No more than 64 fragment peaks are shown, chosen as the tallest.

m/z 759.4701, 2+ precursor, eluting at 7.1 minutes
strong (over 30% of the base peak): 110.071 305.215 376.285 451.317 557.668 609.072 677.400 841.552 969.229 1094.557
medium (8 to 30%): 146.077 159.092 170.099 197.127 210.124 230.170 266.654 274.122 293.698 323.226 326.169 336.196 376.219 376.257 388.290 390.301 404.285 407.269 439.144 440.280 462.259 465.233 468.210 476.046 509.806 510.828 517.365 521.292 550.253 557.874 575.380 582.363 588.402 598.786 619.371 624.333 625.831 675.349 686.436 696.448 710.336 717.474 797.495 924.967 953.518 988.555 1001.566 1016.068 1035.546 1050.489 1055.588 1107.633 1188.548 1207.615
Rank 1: unidentified
Measured neutral mass: 1516.926 Da

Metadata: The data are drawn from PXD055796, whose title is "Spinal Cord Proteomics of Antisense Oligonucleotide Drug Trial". The biological source of the sample is Homo sapiens. The sample: run type: fraction series; material: spinal cord tissue; extract: high-pH reversed-phase peptide fraction; fraction: 28. The protein sample was treated with trypsin for digestion. Fragment spectra were generated by HCD and measured on Orbitrap Astral.